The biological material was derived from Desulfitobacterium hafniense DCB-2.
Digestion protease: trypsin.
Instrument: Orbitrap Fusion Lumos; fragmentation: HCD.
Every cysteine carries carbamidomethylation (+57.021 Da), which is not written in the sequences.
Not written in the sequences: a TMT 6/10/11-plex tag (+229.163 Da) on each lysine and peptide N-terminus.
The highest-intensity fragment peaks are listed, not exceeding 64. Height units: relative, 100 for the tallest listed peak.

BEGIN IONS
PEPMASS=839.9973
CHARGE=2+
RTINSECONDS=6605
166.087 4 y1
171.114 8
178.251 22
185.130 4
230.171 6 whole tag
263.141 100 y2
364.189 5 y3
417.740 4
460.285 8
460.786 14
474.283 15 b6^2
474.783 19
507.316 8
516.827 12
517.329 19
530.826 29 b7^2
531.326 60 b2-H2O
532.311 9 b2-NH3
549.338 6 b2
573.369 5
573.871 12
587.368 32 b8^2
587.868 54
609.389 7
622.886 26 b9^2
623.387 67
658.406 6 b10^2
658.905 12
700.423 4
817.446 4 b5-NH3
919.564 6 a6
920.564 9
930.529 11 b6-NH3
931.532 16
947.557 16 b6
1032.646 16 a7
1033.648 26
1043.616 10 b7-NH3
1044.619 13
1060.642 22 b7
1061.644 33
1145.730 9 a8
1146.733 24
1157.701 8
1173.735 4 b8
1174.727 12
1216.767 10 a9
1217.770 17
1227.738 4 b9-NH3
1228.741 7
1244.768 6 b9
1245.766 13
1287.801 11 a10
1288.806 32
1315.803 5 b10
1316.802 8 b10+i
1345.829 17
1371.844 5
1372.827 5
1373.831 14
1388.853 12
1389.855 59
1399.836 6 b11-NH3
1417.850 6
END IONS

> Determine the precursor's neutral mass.
That works out to 1677.980 Da: (m/z − 1.00728) × 2.

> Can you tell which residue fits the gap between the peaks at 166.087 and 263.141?
The step is 97.054; proline (P) has residue mass 97.053 and matches it.

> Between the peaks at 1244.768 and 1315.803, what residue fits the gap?
The gap comes to 71.035. The residue that fits is alanine (A), residue mass 71.037.

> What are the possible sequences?
- YRPTSLIIAATPF | high